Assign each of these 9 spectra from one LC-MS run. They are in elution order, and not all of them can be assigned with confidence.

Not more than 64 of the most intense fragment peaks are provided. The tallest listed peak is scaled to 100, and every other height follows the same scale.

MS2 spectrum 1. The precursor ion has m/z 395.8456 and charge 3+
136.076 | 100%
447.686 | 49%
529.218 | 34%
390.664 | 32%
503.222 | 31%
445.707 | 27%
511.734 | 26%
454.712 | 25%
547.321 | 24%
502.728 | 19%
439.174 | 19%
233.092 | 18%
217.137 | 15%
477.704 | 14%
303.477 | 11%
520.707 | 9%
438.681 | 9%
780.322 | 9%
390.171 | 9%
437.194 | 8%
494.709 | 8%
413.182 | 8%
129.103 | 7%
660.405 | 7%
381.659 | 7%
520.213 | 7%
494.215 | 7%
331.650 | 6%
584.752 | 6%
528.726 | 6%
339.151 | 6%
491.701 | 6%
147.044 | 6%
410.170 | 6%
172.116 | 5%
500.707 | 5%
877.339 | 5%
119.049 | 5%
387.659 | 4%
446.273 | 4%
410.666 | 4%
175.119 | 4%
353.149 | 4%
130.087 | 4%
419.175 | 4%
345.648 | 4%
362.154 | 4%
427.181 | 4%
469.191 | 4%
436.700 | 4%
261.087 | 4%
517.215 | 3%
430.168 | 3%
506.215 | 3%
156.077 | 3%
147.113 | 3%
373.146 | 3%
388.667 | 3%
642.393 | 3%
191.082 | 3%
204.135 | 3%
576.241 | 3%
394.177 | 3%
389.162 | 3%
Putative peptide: YNPQLAQEGK with a calcium ion in place of two protons (+37.947 Da) (unlocalised) (0.90)
Explained peaks: y1 at 147.113, y2 at 204.135, y8²⁺ at 454.712, y8³⁺ at 303.477, y9²⁺ at 511.734, b4 at 503.222, y1-H2O at 129.103, y1-NH3 at 130.087, y8-H2O²⁺ at 445.707, y9-H2O²⁺ at 502.728, b2-NH3 at 261.087, p-NH3³⁺ at 390.171, imm. Y at 136.076

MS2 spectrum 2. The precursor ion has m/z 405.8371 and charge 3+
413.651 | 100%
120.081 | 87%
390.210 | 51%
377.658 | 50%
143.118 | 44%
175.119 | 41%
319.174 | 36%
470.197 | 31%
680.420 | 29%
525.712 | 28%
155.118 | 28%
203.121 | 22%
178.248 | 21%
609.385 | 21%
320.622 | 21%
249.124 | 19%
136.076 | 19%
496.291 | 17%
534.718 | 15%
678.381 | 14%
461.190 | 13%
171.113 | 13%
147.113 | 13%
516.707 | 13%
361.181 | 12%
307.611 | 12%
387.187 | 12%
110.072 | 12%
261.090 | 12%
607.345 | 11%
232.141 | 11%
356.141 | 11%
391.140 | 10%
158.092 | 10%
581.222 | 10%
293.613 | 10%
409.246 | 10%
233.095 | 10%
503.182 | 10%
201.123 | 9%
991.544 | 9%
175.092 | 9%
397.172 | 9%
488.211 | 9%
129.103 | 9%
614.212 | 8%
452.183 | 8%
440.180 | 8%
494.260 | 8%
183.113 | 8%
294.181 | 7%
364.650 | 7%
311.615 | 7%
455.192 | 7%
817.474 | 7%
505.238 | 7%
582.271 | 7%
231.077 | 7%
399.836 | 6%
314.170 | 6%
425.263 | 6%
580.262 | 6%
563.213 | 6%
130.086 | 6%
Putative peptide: FELGEPDASGR + a calcium ion in place of two protons (+37.947 Da) (site open) (0.90)
Explained peaks: y1 at 175.119, y2 at 232.141, y3 at 319.174, y5 at 505.238, y8²⁺ at 413.651, y9²⁺ at 470.197, y10²⁺ at 534.718, b5 at 614.212, y1-NH3 at 158.092, y5-NH3 at 488.211, y9-H2O²⁺ at 461.190, y10-H2O²⁺ at 525.712, a2 at 249.124, p-H2O³⁺ at 399.836, internal-LG-CO at 143.118, internal-LG at 171.113, imm. F at 120.081

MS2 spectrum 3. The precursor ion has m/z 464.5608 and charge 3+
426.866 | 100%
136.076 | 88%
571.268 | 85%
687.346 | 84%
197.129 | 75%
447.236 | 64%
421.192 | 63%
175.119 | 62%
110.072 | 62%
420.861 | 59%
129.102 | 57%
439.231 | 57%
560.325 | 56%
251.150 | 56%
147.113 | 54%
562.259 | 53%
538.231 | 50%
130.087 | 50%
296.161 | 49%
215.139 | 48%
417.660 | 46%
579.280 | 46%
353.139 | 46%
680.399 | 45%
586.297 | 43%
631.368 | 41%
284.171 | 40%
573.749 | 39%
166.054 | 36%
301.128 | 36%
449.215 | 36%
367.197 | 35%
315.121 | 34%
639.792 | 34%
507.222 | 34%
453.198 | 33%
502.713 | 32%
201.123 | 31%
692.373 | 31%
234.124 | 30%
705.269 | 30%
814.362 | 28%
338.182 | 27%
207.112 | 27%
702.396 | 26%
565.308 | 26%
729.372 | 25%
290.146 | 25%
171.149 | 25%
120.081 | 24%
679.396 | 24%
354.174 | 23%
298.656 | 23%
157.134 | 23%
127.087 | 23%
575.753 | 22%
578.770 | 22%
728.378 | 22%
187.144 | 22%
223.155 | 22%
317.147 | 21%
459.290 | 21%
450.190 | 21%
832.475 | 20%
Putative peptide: LHAMVDEVAAAVK plus a calcium ion in place of two protons (+37.947 Da), site not determined (0.90)
Explained peaks: y1 at 147.113, y5 at 459.290, y11²⁺ at 571.268, y12²⁺ at 639.792, y12³⁺ at 426.866, b2 at 251.150, b6 at 705.269, b6²⁺ at 353.139, b7²⁺ at 417.660, b9²⁺ at 502.713, b10²⁺ at 538.231, b11²⁺ at 573.749, y1-H2O at 129.102, y1-NH3 at 130.087, y11-H2O²⁺ at 562.259, a2 at 223.155, imm. H at 110.072

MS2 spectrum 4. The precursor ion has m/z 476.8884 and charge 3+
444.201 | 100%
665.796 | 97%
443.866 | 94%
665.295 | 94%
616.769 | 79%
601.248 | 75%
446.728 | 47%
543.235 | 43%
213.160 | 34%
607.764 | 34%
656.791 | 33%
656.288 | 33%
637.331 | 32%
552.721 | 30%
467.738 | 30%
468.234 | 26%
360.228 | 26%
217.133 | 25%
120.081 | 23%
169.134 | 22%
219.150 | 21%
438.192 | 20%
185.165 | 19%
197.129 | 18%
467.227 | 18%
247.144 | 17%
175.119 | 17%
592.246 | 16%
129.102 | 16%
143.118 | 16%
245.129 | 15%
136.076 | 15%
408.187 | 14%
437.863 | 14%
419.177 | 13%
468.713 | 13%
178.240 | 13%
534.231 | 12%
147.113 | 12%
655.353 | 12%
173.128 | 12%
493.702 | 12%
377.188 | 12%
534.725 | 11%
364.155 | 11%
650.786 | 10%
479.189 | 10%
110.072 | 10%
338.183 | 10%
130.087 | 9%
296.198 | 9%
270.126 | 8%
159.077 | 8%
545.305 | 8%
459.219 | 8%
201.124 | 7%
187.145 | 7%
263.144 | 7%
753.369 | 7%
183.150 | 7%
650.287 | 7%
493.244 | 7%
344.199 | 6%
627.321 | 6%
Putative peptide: VPFVASAPEAMSGK plus a calcium ion in place of two protons (+37.947 Da), site not determined (0.40); anything else (0.60)
Explained peaks: y1 at 147.113, y5 at 493.244, y10²⁺ at 493.702, y11²⁺ at 543.235, y12²⁺ at 616.769, y13²⁺ at 665.295, y13³⁺ at 443.866, b2 at 197.129, b3 at 344.199, y1-H2O at 129.102, y1-NH3 at 130.087, y11-H2O²⁺ at 534.231, y11-NH3²⁺ at 534.725, y12-H2O²⁺ at 607.764, y13-H2O²⁺ at 656.288, a2 at 169.134, imm. F at 120.081, y13³⁺ iso1 at 444.201, y13-H2O²⁺ iso1 at 656.791, y13²⁺ iso1 at 665.796

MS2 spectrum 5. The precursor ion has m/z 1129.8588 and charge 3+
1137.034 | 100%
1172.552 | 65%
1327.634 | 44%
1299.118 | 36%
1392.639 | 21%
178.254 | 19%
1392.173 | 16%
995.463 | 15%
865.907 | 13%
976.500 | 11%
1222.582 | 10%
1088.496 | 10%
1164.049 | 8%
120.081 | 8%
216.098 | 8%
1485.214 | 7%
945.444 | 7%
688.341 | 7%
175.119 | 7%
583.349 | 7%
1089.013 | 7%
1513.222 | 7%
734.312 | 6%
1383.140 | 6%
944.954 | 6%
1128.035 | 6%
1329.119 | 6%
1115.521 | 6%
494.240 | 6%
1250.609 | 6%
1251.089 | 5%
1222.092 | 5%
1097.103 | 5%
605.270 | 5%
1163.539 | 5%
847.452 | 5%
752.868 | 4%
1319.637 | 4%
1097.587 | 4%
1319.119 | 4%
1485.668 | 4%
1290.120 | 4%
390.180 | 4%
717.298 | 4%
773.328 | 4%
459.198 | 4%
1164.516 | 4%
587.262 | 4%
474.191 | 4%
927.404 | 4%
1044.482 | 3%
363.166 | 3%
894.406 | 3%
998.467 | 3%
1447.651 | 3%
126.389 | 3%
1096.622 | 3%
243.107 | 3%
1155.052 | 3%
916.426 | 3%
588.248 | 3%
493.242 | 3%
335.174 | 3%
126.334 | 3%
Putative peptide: SGAFGGQEGPGVAPGETGTPEEQRN[+0.9840]EMQQITAR (0.85); SGAFGGQEGPGVAPGETGTPEEQ[+0.9840]RNEMQQITAR (0.10)
Too few site-determining ions to place the modification firmly.
Elemental formula: C139H219N43O54S; Share of listed intensity explained: 76%; Cleavages seen: 19 of 32
Explained peaks, assuming the first: y1 at 175.119, y7 at 847.452, y8 at 976.500, y11²⁺ at 688.341, y12²⁺ at 752.868, y14²⁺ at 865.907, y15²⁺ at 916.426, y16²⁺ at 944.954, y17²⁺ at 995.463, y19²⁺ at 1088.496, y20²⁺ at 1137.034, y21²⁺ at 1172.552, y22²⁺ at 1222.092, y23²⁺ at 1250.609, y24²⁺ at 1299.118, y25²⁺ at 1327.634, y26²⁺ at 1392.173, y29²⁺ at 1513.222, b3 at 216.098, b4 at 363.166, b7 at 605.270, b8 at 734.312, b12 at 1044.482, b13 at 1115.521, y20-H2O²⁺ at 1128.035, y21-H2O²⁺ at 1163.539, y21-NH3²⁺ at 1164.049, y24-H2O²⁺ at 1290.120, y25-NH3²⁺ at 1319.119, y26-H2O²⁺ at 1383.140, y27-NH3²⁺ at 1447.651, b6-H2O at 459.198, b7-H2O at 587.262, b7-NH3 at 588.248, b8-NH3 at 717.298, b9-H2O at 773.328, b11-H2O at 927.404, a4 at 335.174, internal-FGGQ at 390.180, imm. F at 120.081

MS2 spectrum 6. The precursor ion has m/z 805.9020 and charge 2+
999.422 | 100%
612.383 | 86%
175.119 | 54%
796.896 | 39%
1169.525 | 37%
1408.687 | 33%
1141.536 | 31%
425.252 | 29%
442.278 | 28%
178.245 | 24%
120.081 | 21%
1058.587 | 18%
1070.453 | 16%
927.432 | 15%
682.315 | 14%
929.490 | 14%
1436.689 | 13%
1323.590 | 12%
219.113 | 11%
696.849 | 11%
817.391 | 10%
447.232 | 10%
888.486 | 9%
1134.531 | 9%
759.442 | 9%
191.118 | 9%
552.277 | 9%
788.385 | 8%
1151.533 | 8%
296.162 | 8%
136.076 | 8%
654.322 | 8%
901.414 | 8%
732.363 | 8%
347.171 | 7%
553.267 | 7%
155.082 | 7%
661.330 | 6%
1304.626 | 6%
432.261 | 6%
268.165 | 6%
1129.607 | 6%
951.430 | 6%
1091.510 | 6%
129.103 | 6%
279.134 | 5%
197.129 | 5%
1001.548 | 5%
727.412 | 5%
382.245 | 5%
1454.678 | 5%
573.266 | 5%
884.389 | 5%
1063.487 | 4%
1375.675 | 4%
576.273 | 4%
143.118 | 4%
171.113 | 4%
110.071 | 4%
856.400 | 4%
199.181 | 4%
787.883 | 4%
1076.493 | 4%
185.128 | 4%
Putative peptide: FAAGLAEAMDAVPGIR and a sodium ion in place of a proton (+21.982 Da), position not fixed by the fragments (0.90)
Explained peaks: y1 at 175.119, y4 at 442.278, y6 at 612.383, y7 at 727.412, y9 at 929.490, y11 at 1151.533, y11²⁺ at 576.273, y13²⁺ at 661.330, y14²⁺ at 696.849, y15²⁺ at 732.363, b2 at 219.113, b4 at 347.171, b7 at 682.315, b9 at 884.389, b10 at 999.422, b11 at 1070.453, b12 at 1169.525, b14 at 1323.590, b15 at 1436.689, y4-NH3 at 425.252, y10-NH3 at 1063.487, y11-NH3 at 1134.531, y13-NH3 at 1304.626, y14-NH3 at 1375.675, a2 at 191.118, a7 at 654.322, a9 at 856.400, a12 at 1141.536, a15 at 1408.687, p-H2O²⁺ at 796.896, internal-GL-CO at 143.118, internal-PG at 155.082, internal-GL at 171.113, internal-LA at 185.128, internal-VP at 197.129, internal-AVP at 268.165, imm. F at 120.081

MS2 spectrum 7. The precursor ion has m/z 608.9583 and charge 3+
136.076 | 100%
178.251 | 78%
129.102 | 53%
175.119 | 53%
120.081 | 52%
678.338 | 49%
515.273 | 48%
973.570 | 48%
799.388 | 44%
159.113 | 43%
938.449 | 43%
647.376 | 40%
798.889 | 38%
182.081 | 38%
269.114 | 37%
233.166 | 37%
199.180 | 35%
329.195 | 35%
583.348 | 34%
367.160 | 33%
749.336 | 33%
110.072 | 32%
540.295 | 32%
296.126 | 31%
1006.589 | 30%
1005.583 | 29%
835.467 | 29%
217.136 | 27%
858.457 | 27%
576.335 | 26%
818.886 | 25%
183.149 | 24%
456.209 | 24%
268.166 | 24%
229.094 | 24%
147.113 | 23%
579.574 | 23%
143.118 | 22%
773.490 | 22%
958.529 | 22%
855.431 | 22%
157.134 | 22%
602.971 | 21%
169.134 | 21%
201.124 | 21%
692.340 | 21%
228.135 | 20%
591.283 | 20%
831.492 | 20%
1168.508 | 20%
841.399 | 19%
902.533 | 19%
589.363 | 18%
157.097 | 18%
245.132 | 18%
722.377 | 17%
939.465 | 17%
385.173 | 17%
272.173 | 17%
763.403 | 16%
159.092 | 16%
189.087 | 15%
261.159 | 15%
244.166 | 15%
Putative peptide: GVAIDSIDDPYYWGPR isolated at M+1 (0.99)
Elemental formula: C84H118N20O26; Share of listed intensity explained: 26%; Cleavages seen: 10 of 15
Explained peaks: y1 at 175.119, y2 at 272.173, y3 at 329.195, y4 at 515.273, y5 at 678.338, y6 at 841.399, y7 at 938.449, y9 at 1168.508, b2 at 157.097, b3 at 228.135, a2 at 129.102, imm. Y at 136.076, imm. W at 159.092

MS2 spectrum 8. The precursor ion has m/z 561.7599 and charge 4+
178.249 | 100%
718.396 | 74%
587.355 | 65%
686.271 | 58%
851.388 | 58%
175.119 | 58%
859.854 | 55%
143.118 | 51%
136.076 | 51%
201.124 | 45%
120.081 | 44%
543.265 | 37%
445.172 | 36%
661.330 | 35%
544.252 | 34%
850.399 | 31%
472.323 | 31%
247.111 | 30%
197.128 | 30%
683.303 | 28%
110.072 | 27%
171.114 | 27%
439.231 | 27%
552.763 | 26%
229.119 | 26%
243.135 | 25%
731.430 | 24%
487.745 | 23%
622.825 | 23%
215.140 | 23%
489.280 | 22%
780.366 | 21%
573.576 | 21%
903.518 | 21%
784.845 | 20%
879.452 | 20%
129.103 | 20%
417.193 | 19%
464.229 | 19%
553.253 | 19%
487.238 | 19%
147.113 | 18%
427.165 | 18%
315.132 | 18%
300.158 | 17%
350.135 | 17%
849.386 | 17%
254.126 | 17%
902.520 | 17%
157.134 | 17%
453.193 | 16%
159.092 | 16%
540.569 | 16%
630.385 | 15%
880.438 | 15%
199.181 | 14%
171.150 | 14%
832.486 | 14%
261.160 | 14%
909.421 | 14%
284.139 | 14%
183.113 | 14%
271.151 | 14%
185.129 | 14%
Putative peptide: VEVVVPDEYMGDVIGDLNSR with a calcium ion in place of two protons (+37.947 Da); the site is not settled (0.40); anything else (0.60)
Explained peaks: y1 at 175.119, y4 at 489.280, y6 at 661.330, y15²⁺ at 859.854, b2 at 229.119, a2 at 201.124, imm. Y at 136.076

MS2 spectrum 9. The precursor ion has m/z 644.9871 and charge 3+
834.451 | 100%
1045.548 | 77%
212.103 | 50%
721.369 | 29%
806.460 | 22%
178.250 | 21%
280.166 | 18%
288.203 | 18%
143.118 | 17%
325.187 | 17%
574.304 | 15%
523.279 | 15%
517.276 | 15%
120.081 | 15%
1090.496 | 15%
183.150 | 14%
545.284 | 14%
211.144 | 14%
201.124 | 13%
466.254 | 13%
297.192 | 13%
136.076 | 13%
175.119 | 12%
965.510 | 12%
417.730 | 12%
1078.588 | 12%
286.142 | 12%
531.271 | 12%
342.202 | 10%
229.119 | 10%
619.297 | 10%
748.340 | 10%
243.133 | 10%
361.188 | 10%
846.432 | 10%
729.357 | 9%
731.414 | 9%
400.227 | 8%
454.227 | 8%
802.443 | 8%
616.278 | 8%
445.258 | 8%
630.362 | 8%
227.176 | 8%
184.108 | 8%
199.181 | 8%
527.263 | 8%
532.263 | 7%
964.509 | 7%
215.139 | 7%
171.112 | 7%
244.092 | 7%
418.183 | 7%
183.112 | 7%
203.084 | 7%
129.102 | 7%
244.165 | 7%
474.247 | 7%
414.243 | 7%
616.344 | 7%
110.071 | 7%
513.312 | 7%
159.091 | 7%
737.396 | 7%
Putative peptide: N[+0.9840]GAMLQIIDEDTLNDLR isolated at M+1 (0.90)
Elemental formula: C80H134N22O31S; Share of listed intensity explained: 12%; Cleavages seen: 10 of 16
Explained peaks: y1 at 175.119, y2 at 288.203, y4 at 517.276, y5 at 630.362, y6 at 731.414, y7 at 846.432, y9 at 1090.496, b3 at 244.092, b6 at 616.278, b7 at 729.357

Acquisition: Species of origin: Moorella thermoacetica ATCC 39073. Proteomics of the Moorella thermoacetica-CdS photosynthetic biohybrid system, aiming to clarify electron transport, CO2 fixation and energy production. Conditions of this sample: strain: ATCC 39073. The peptides result from digestion with trypsin. MS instrument: Orbitrap Fusion Lumos | fragmentation: HCD.